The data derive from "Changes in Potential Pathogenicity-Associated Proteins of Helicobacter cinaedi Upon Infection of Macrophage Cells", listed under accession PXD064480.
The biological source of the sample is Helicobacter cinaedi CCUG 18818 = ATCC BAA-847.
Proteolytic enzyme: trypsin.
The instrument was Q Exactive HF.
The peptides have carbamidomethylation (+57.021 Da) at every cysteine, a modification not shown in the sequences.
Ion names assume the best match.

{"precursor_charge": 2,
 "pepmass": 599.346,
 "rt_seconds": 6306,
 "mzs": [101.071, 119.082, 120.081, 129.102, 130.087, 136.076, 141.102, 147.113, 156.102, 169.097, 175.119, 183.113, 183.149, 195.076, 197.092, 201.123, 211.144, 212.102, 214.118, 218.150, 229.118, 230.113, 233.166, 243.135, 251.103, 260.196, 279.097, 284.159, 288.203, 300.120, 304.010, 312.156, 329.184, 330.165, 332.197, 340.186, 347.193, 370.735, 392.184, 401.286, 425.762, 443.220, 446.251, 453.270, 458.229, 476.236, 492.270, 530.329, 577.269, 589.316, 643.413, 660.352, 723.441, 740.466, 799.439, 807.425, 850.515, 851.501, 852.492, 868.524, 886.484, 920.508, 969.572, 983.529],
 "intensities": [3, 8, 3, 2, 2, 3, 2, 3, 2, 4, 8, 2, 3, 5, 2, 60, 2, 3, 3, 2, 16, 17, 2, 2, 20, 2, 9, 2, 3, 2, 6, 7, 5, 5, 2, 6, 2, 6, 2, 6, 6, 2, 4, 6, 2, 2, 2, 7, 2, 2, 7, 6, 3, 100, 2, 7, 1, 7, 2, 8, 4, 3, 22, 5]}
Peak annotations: immonium Q = 101.071 | y1 = 175.119 | internal-PL-CO = 183.149 | a2 = 201.123 | internal-PL = 211.144 | internal-TQ-H2O = 212.102 | b2 = 229.118 | internal-TQ = 230.113 | internal-LE = 243.135 | y2 = 288.203 | b3-H2O = 312.156 | b3 = 330.165 | internal-PLE = 340.186 | y6 2+ = 370.735 | y3 = 401.286 | y7-H2O 2+ = 425.762 | internal-PLEI = 453.270 | b4 = 458.229 | y4 = 530.329 | y5 = 643.413 | y6-NH3 = 723.441 | y6 = 740.466 | y7-H2O = 850.515 | y7-NH3 = 851.501 | y7 = 868.524 | y8 = 969.572
Best match: DITQPLEIIR (99%)
PTMs: none | Molecular formula: C53H92N14O17 | Share of listed intensity explained: 69% | Protein: Membrane-bound hydrogenase 1 large subunit (hyaB, A0AAI8QGT9) | Protein positions: 531-540